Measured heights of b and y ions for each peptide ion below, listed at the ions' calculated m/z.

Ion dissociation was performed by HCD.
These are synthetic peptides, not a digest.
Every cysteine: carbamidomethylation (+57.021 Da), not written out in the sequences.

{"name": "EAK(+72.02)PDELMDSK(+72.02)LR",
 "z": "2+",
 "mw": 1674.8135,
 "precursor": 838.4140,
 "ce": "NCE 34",
 "moz": [175.119,201.087,288.203,401.203,488.319,575.351,638.316,690.378,738.374,821.419,934.503,1063.545,1178.572,1275.625,1475.741],
 "height": [11,1,3,37,2,22,7,12,3,19,14,15,11,100,1],
 "assignment": ["y1","b2","y2","b3","y3","y4","y10²⁺","y5","y11²⁺","y6","y7","y8","y9","y10","y11"]}

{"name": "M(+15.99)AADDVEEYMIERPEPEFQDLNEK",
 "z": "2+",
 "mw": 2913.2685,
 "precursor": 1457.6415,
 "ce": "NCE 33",
 "moz": [147.113,219.080,390.198,503.282,520.171,618.309,893.436,1119.532,1148.526,1198.060,1345.627,1501.728],
 "height": [19,45,100,79,39,38,40,62,30,31,31,29],
 "assignment": ["y1","b2","y3","y4","b5","y5","y7","y9","y18²⁺","y19²⁺","y11","y12"]}

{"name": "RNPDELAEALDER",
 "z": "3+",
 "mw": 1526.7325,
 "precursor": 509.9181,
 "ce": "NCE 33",
 "moz": [175.119,242.119,266.640,271.151,302.158,304.162,306.640,363.182,398.701,419.188,463.222,483.231,532.273,603.310,612.274,725.358,732.352,796.395,803.389,916.473,925.437,996.474],
 "height": [20,2,4,8,1,76,3,3,3,28,2,29,26,47,100,56,44,30,32,2,15,6],
 "assignment": ["y1","b4²⁺","y4²⁺","b2","y5²⁺","y2","b5²⁺","b6²⁺","b7²⁺","y3","b8²⁺","b4","y4","y5","b5","b6","y6","b7","y7","y8","b8","b9"]}

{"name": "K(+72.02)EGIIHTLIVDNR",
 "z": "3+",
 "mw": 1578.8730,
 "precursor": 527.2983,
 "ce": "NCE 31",
 "moz": [175.119,252.132,289.162,308.674,330.166,375.711,387.187,404.189,415.740,426.235,482.777,484.270,500.271,503.257,539.319,540.812,613.356,616.341,625.864,646.366,690.386,729.425,750.414,830.473,851.462,967.532],
 "height": [80,8,100,1,19,17,15,7,2,22,3,19,16,29,10,4,6,38,27,3,17,27,4,46,2,9],
 "assignment": ["y1","y4²⁺","y2","y5²⁺","b2","b6²⁺","b3","y3","y7²⁺","b7²⁺","b8²⁺","y8²⁺","b4","y4","b9²⁺","y9²⁺","b5","y5","y11²⁺","b11²⁺","y12²⁺","y6","b6","y7","b7","y8"]}

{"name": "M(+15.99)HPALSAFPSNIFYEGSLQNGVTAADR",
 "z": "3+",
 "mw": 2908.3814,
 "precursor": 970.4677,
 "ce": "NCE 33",
 "moz": [175.119,285.102,290.146,361.183,432.220,533.268,566.276,585.274,641.816,689.358,724.345,803.401,871.413,931.459,1044.543,1131.575,1169.541,1188.597,1282.625,1317.639,1480.703],
 "height": [42,19,7,19,12,38,14,11,40,38,15,40,100,48,20,22,30,55,24,22,29],
 "assignment": ["y1","b2","y2","y3","y4","y5","b5","b11²⁺","b12²⁺","y7","b7","y8","b8","y9","y10","y11","b11","y12","b12","y13","y14"]}

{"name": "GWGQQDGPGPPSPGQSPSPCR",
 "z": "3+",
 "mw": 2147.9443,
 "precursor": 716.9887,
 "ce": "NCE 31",
 "moz": [168.078,175.119,216.605,244.108,301.130,308.647,352.163,416.193,429.188,432.202,493.230,519.234,536.746,585.272,616.287,633.798,662.309,672.274,703.319,710.836,729.295,739.346,831.378,883.369,888.399,953.429,980.422,985.452,1072.484,1164.507,1169.537],
 "height": [2,25,1,38,4,16,3,9,19,17,51,12,2,4,100,81,2,12,72,15,2,3,23,14,26,3,1,62,6,8,28],
 "assignment": ["y2²⁺","y1","y3²⁺","b2","b3","y5²⁺","y6²⁺","y7²⁺","b4","y3","y9²⁺","y4","y10²⁺","y11²⁺","y5","y12²⁺","y13²⁺","b6","y6","y14²⁺","b7","y15²⁺","y7","b9","y8","y19²⁺","b10","y9","y10","b12","y11"]}

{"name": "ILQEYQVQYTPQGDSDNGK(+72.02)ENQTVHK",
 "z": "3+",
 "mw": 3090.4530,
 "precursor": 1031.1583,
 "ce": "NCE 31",
 "moz": [147.113,227.175,284.172,355.234,383.240,484.277,556.788,612.346,647.340,726.389,775.398,855.432,874.467,1002.525,1109.504,1112.569,1119.021,1165.589,1266.636,1543.698],
 "height": [18,100,29,72,48,82,7,13,33,39,29,40,20,12,5,14,16,12,15,4],
 "assignment": ["y1","b2","y2","b3","y3","b4","y9²⁺","y5","b5","y6","b6","y7","b7","b8","y19²⁺","y9","b19²⁺","b9","b10","y13"]}